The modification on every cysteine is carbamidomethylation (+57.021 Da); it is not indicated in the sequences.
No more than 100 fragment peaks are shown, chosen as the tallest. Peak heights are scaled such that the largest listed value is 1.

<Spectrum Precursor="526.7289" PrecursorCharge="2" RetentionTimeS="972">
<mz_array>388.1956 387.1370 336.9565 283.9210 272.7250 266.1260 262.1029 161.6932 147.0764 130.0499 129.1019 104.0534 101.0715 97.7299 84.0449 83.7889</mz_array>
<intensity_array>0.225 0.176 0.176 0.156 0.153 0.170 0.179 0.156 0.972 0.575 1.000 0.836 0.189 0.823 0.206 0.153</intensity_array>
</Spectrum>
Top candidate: MKQQM[Oxidation]QDQ
Match confidence: 65%
Also possible: M[Oxidation]KQQMQDQ - 25%
The fragments leave the site open.
Source protein: Septin-5 (Septin5, Q9Z2Q6) | Protein positions: 362-369
Fragment annotation, taking the likeliest candidate: 147.0764 (y1) | 262.1029 (y2) | 388.1956 (b3) | 130.0499 (y1-NH3) | 84.0449 (imm(Q-NH3)) | 101.0715 (imm(Q)) | 104.0534 (imm(M))

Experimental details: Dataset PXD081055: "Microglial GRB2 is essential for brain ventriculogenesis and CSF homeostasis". Sample species: Mus musculus. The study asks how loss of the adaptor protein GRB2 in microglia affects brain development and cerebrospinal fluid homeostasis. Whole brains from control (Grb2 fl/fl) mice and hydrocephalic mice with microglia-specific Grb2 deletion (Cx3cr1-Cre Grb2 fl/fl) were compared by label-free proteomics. Experimental condition: material: whole brain; genotype: microglia-specific Grb2 knockout (Cx3cr1-Cre Grb2 fl/fl); health: hydrocephalus. enzyme=trypsin. Fragmentation was carried out by HCD, with Q Exactive Plus as the instrument.